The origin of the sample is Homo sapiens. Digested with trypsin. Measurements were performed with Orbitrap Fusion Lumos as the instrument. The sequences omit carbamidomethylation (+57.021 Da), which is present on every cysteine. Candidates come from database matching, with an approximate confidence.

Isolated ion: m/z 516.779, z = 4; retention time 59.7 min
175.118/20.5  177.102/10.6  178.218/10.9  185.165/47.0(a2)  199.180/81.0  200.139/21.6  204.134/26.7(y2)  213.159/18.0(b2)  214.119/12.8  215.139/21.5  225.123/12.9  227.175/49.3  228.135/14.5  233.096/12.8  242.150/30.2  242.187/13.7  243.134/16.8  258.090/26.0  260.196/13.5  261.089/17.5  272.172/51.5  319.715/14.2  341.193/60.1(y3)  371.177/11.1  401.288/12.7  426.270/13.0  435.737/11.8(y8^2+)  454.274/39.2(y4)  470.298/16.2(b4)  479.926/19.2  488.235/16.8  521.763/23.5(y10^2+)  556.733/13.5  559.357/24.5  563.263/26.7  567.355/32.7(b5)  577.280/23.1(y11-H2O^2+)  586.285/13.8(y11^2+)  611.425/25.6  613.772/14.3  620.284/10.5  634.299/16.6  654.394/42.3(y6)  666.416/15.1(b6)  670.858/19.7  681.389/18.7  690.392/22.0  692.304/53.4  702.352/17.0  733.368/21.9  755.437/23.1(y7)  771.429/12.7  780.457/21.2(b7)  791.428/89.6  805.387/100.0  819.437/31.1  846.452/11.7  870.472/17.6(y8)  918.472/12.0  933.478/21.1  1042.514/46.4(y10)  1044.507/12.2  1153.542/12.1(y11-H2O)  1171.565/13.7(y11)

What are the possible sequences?
VLKEPVNLEGDDTSLIHGK (very strong, 99%)
Probably mixed in: LLIEMEQR [z=2] - y1 175.118, b2 227.175, y4 563.263, y5 692.304, y6 805.387, y7 918.472